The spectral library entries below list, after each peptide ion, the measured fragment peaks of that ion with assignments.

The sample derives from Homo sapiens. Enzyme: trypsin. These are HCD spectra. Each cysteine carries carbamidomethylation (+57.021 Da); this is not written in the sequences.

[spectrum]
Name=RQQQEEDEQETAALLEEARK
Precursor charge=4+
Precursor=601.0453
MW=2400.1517
* 227.066[15.6] internal-ED-18
* 240.098[30.7] internal-QE-18
* 241.081[40.4]
* 245.076[34.5] internal-ED
* 258.108[24.7] internal-QE
* 285.167[76.2] b2
* 335.666[16.8] b5^2
* 352.113[21.4]
* 374.250[20.3] y3
* 385.230[15.7] a3
* 413.224[98.8] b3
* 430.252[44.7]
* 465.274[21.3] y8^2
* 500.793[27.6] y9^2
* 503.294[28.8] y4
* 513.287[16.9] a4
* 541.284[100.0] b4
* 551.316[64.7] y10^2
* 606.830[22.0] y11-18^2
* 615.837[72.4] y11^2
* 632.335[66.9] y5
* 642.334[16.2] a5
* 653.299[17.4] b5-17
* 670.326[85.5] b5
* 670.862[23.3] y12-18^2
* 671.349[76.3] y12-17^2
* 679.866[48.3] y12^2
* 735.382[24.5] y13-18^2
* 744.388[27.7] y13^2
* 745.418[88.5] y6
* 799.368[44.8] b6
* 801.900[61.4] y14^2
* 857.419[19.3] y15-18^2
* 858.513[48.2]
* 866.422[34.5] y15^2
* 914.395[48.0] b7
* 929.540[48.1] y8
* 1000.577[33.8] y9
* 1043.435[19.7] b8
* 1101.625[25.7] y10
How sure: 99%

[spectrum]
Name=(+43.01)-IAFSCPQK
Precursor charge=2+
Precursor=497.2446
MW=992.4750
* 70.066[20.9] Imm-P
* 71.086[5.5]
* 72.081[30.5]
* 84.045[7.2] Imm-Q-17
* 84.081[17.7] Imm-K-17
* 85.102[4.6]
* 86.097[88.5] Imm-L/I
* 87.056[4.5]
* 101.071[5.1] Imm-Q
* 102.055[5.1]
* 110.072[10.3]
* 115.087[7.2]
* 120.081[50.4] Imm-F
* 129.054[5.7]
* 129.102[100.0] a1
* 130.086[7.9] y1-17
* 133.043[6.7] Imm-C(cam)
* 136.075[9.9]
* 143.118[7.5]
* 147.065[4.6]
* 147.113[12.2] y1
* 157.097[49.4] b1
* 157.133[8.6]
* 175.119[15.0]
* 179.081[6.3]
* 185.128[7.8]
* 191.118[6.0]
* 207.076[14.3]
* 226.118[20.3] internal-PQ
* 228.133[15.1] b2
* 235.107[5.0] internal-FS
* 275.171[4.4] y2
* 278.112[13.5]
* 337.186[6.0]
* 372.224[42.2] y3
* 532.251[5.4] y4
* 600.345[23.9]
* 619.288[9.2] y5
* 766.353[9.2] y6
* 837.387[9.9] y7
How sure: 99%

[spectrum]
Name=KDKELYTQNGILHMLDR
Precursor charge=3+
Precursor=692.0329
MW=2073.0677
* 143.118[9.0]
* 155.071[50.0]
* 159.093[11.1]
* 166.062[15.3]
* 175.120[44.5] y1
* 185.128[8.8]
* 197.129[9.0]
* 209.092[8.9]
* 213.088[8.3]
* 215.140[11.9]
* 223.157[11.0] internal-LH-28
* 227.104[27.5] b2-17
* 244.131[8.3] b2
* 251.151[49.8] internal-LH
* 269.107[8.1] internal-HM
* 277.159[8.6]
* 336.170[37.1] y5^2
* 403.230[27.0] y3
* 512.256[8.7]
* 514.265[8.5]
* 530.274[8.2]
* 534.273[72.8] y4
* 558.286[8.9]
* 589.304[14.0] b10^2
* 645.344[8.9]
* 655.298[9.4]
* 667.342[9.1]
* 671.329[100.0] y5
* 710.343[9.1]
* 777.411[10.2] b6
* 784.412[74.4] y6
* 793.379[11.2]
* 858.478[12.5]
* 938.478[10.9]
* 954.519[17.5] y8
* 966.523[13.8]
* 1016.490[10.8]
* 1068.572[47.8] y9
* 1178.578[11.6]
* 1298.680[11.8]
How sure: 99%

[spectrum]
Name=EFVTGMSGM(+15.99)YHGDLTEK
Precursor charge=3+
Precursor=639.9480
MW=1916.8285
* 101.071[23.8]
* 102.056[26.1] a1
* 104.053[23.3] Imm-M
* 110.072[56.3] Imm-H
* 120.081[89.3] Imm-F
* 129.102[88.0] y1-18
* 130.087[50.0] y1-17
* 136.076[77.8] Imm-Y
* 147.113[88.3] y1
* 173.129[31.9] internal-VT-28
* 185.165[17.8]
* 201.124[28.1] internal-VT
* 215.139[17.3] internal-LT
* 231.114[33.3]
* 249.124[100.0] a2
* 258.145[29.9] y2-18
* 259.109[23.6] b2-18
* 260.197[15.3]
* 276.155[21.6] y2
* 277.118[60.5] b2
* 358.175[15.5] b3-18
* 441.214[15.0]
* 490.288[16.1] y4
* 583.759[20.2] y10^2
* 595.282[17.1] y11-64^2
* 613.319[20.4]
* 619.352[18.9]
* 627.275[46.3] y11^2
* 662.341[29.4] y6
* 689.305[25.9] y13-64^2
* 692.796[29.4] y12^2
* 721.307[62.7] y13^2
* 739.835[41.7] y14-64^2
* 759.408[15.1]
* 760.379[17.2]
* 761.384[21.3]
* 771.833[72.9] y14^2
* 789.367[15.2]
* 799.391[20.9] y7
* 873.460[15.1]
How sure: 99%

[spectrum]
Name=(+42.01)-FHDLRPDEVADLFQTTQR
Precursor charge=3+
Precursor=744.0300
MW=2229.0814
* 110.072[48.1] Imm-H
* 120.082[84.5] Imm-F
* 129.103[27.8]
* 136.076[36.5]
* 175.120[26.8] y1
* 235.145[25.4]
* 263.140[18.2]
* 276.136[13.5] internal-FQ
* 310.178[14.1]
* 404.227[17.9] y3
* 442.172[13.5] b3
* 501.318[20.0]
* 505.275[57.9] y4
* 526.745[32.1] b8^2
* 574.773[32.9]
* 583.301[13.7]
* 611.799[12.9] b10^2
* 616.310[19.7] y5-17
* 630.360[18.1]
* 633.335[86.5] y5
* 648.308[19.5]
* 668.301[29.5]
* 669.312[83.3] b11^2
* 681.012[23.4] y17^3
* 696.389[19.4]
* 701.399[19.4]
* 726.351[15.4]
* 738.355[13.2]
* 768.434[20.7]
* 772.435[16.9]
* 780.404[100.0] y6
* 893.488[41.7] y7
* 894.969[41.1] y15^2
* 896.454[20.3]
* 952.484[64.9] y16^2
* 1008.516[44.1] y8
* 1011.477[17.2]
* 1052.484[15.3] b8
* 1079.554[37.1] y9
* 1337.611[22.2] b11
How sure: 90%